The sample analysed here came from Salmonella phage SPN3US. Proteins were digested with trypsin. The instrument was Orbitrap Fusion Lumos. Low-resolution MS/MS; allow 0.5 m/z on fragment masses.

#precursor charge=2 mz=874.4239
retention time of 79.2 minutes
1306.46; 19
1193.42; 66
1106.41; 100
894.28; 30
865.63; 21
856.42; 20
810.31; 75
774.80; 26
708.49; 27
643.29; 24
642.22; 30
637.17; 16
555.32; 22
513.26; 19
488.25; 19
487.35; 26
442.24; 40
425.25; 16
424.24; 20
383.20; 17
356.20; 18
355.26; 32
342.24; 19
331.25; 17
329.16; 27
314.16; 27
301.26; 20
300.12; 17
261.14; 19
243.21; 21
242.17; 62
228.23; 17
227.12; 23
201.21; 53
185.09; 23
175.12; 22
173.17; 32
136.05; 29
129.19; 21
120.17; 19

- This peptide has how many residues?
  The peptide is 15 residues long.

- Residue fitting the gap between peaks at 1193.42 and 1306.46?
  The separation is 113.04, consistent with leucine or isoleucine (L/I) at residue mass 113.08.

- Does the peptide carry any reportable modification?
  Yes, list carbamidomethylation on C14.

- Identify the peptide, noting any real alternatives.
  SLLQLSPDWATNSC[Carbamidomethyl]R (99%)

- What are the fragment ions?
  y9 at 1106.41; y10 at 1193.42; b2 at 201.21; b4 at 442.24; a2 at 173.17; b6 at 642.22; y7 at 894.28; b3 at 314.16; y13(2+) at 774.80; b5 at 555.32; y1 at 175.12; precursor-18(2+) at 865.63; b4-18 at 424.24; y11 at 1306.46; y5 at 637.17

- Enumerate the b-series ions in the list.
  b2, b3, b4, b5 and b6.

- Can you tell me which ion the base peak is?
  At m/z 1106.41: y9, corresponding to the last 9 residues (PDWATNSCR), charge 1+.